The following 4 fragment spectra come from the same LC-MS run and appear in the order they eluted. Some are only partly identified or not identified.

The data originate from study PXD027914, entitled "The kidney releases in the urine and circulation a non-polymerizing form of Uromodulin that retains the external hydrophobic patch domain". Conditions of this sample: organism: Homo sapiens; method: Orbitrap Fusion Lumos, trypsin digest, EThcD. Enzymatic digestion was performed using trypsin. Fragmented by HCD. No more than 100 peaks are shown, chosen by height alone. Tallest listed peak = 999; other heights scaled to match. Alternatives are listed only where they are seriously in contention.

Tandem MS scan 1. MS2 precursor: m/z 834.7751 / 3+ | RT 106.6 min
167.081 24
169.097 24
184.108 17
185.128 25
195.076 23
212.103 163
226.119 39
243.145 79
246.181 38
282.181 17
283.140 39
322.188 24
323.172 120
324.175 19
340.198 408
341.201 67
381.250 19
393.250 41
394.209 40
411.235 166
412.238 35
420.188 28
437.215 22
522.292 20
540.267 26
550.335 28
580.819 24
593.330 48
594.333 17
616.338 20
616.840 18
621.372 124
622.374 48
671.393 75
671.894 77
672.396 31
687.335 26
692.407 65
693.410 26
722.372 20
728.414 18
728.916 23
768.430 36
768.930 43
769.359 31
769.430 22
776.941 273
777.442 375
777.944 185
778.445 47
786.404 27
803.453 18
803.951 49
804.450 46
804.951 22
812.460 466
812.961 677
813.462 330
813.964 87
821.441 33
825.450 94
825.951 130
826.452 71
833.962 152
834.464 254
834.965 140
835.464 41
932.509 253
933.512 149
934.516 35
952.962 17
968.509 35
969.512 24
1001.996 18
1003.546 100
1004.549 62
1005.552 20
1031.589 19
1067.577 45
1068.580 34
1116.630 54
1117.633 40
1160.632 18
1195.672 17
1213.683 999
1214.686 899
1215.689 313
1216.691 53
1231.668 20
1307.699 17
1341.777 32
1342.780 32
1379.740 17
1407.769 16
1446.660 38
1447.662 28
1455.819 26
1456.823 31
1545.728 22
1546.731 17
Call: ALLTVVTTGVVGETYNIGGHNEQK as its M+2 isotope (confidence 90%)
Elemental formula: C109H178N30O37
Bonds covered: 5 of 23
Neutral mass: 2501.303 Da (M+2 peak)
Residues whose order the peaks leave open: A1-L2, L3-V5, V6-V10, G12-I17, G18-K24
Peaks accounted for: 185.128 (b2) | 381.250 (b4-H2O) | 769.359 (y7) | 1001.996 (y19 2+) | 1446.660 (y13) | 1447.662 (y13 isotope) | 1545.728 (y14) | 1546.731 (y14 isotope)

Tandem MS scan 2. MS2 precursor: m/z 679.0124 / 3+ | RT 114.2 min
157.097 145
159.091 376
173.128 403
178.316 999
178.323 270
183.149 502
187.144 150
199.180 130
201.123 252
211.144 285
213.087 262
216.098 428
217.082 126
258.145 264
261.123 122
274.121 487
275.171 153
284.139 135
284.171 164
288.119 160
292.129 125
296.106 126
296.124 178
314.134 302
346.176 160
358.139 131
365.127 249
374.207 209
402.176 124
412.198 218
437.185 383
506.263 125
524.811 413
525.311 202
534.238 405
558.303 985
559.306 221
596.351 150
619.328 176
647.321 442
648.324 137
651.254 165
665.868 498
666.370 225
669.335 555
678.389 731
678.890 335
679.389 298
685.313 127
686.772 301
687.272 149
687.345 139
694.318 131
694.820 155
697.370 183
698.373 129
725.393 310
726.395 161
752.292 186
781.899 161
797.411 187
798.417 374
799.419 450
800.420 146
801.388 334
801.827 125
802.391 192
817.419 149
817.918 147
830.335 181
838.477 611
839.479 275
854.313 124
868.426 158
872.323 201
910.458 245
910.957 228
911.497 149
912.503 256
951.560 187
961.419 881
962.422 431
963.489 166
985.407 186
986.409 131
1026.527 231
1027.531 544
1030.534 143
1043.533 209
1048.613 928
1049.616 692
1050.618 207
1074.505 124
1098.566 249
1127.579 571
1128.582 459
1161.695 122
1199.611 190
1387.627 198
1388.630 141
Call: FGC(cam)YQSELPILEQIAHK as its M+2 isotope (confidence 50%); alternatively FGC(cam)YQSELPLLEQIAHK as its M+2 isotope (confidence 50%)
Leucine and isoleucine cannot be told apart here.
Neutral mass: 2034.015 Da (M+2 peak)
Peaks accounted for (best match): 284.171 (y2) | 365.127 (b3) | 524.811 (y9 2+) | 525.311 (y9 2+ isotope) | 596.351 (y5) | 725.393 (y6) | 726.395 (y6 isotope) | 838.477 (y7) | 839.479 (y7 isotope) | 854.313 (b7-H2O) | 872.323 (b7) | 951.560 (y8) | 985.407 (b8) | 986.409 (b8 isotope) | 1048.613 (y9) | 1049.616 (y9 isotope) | 1050.618 (y9 2nd isotope) | 1161.695 (y10)

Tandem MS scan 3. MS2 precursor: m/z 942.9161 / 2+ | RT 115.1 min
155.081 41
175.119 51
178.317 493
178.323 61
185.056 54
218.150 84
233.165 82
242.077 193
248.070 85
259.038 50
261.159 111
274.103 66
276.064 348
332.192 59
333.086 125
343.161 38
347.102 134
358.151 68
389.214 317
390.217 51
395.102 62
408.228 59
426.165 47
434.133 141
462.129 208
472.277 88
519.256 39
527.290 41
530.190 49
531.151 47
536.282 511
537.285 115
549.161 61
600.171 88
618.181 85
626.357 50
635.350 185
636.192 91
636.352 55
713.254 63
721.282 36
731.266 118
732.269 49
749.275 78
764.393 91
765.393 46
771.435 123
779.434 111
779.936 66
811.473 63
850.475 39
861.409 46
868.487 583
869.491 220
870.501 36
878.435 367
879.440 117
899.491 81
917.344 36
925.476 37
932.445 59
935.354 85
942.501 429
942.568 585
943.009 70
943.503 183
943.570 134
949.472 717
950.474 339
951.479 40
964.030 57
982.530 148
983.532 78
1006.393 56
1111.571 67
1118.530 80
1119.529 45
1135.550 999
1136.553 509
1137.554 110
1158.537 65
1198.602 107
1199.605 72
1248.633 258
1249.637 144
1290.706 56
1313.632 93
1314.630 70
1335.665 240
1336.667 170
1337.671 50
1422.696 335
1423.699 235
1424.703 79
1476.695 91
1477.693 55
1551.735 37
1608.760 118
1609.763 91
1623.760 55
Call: DC(cam)GESSLWANEVFGNAK as its M+1 isotope (confidence 99%)
Elemental formula: C80H118N22O29S
Bonds covered: 14 of 16
Neutral mass: 1883.818 Da (M+1 peak)
Residues whose order the peaks leave open: D1-C2, A16-K17
Peaks accounted for: 218.150 (y2) | 248.070 (a2) | 274.103 (GES internal) | 276.064 (b2) | 332.192 (y3) | 333.086 (b3) | 343.161 (NEV internal) | 347.102 (C(cam)GE internal) | 389.214 (y4) | 390.217 (y4 isotope) | 434.133 (a4) | 462.129 (b4) | 519.256 (y5-NH3) | 531.151 (b5-H2O) | 536.282 (y5) | 537.285 (y5 isotope) | 549.161 (b5) | 618.181 (b6-H2O) | 635.350 (y6) | 636.192 (b6) | 636.352 (y6 isotope) | 721.282 (a7) | 731.266 (b7-H2O) | 732.269 (b7-H2O isotope) | 749.275 (b7) | 764.393 (y7) | 765.393 (y7 isotope) | 861.409 (y8-NH3) | 878.435 (y8) | 879.440 (y8 isotope) | 917.344 (b8-H2O) | 932.445 (y9-NH3) | 935.354 (b8) | 949.472 (y9) | 950.474 (y9 isotope) | 951.479 (y9 2nd isotope) | 1006.393 (b9) | 1118.530 (y10-NH3) | 1119.529 (y10-NH3 isotope) | 1135.550 (y10) | 1136.553 (y10 isotope) | 1137.554 (y10 2nd isotope) | 1248.633 (y11) | 1249.637 (y11 isotope) | 1335.665 (y12) | 1336.667 (y12 isotope) | 1337.671 (y12 2nd isotope) | 1422.696 (y13) | 1423.699 (y13 isotope) | 1424.703 (y13 2nd isotope) | 1551.735 (y14) | 1608.760 (y15) | 1609.763 (y15 isotope)

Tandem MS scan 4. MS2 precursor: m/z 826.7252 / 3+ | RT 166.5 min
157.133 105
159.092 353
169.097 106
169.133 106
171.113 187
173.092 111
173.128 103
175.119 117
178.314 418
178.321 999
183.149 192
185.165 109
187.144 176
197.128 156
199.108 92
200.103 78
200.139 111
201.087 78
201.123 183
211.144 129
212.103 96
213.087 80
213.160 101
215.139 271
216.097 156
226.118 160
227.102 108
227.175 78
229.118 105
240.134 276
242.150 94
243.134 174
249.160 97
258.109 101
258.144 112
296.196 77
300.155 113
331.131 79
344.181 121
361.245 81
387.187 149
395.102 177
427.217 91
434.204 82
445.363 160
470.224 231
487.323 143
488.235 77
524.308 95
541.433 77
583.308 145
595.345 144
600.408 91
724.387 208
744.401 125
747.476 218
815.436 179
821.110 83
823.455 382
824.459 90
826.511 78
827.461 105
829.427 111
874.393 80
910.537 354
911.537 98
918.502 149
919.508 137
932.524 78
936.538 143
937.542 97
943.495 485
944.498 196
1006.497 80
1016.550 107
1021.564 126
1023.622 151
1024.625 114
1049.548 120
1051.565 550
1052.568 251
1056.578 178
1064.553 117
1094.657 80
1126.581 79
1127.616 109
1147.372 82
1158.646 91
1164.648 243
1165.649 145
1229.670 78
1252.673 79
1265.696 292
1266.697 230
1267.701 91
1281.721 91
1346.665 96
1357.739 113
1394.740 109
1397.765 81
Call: SNDEWSVLC(cam)QMAIGAAEQALQR as its M+1 isotope (confidence 75%)
Neutral mass: 2477.154 Da (M+1 peak)
Peaks accounted for: 159.092 (immonium W) | 175.119 (y1) | 744.401 (y6) | 815.436 (y7) | 943.495 (y9) | 944.498 (y9 isotope) | 1056.578 (y10) | 1127.616 (y11)